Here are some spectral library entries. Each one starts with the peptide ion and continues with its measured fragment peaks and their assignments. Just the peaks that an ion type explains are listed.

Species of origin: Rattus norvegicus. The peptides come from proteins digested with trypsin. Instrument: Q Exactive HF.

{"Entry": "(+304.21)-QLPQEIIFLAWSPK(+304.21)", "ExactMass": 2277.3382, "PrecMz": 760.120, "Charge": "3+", "mass_to_charge": [120.081, 159.092, 226.119, 233.165, 261.160, 274.119, 305.214, 355.161, 374.244, 433.273, 451.320, 468.246, 518.363, 546.357, 548.373, 581.330, 617.395, 635.405, 643.410, 743.474, 771.468, 821.484, 872.516, 883.485, 892.521, 900.511, 985.601, 1005.606, 1013.595, 1126.679, 1152.673, 1273.748, 1386.829, 1457.869], "I": [8, 6, 4, 3, 5, 1, 3, 15, 1, 7, 13, 3, 1, 40, 62, 1, 2, 23, 3, 2, 18, 16, 3, 2, 8, 100, 6, 2, 68, 33, 1, 8, 2, 2], "ann": ["imm(F)", "imm(W)", "internal-PQ", "internal-IF-CO", "internal-IF", "internal-WS", "whole tag", "internal-PQE", "internal-IIF", "b1+", "y1+", "internal-LPQE", "a2+", "b2+", "y2+", "internal-PQEII", "y3-H2O+", "y3+", "b3+", "a4+", "b4+", "y4+", "a5+", "b5-NH3+", "y5+", "b5+", "a6+", "y6+", "b6+", "b7+", "y7+", "b8+", "b9+", "b10+"]}
Confidence: 99%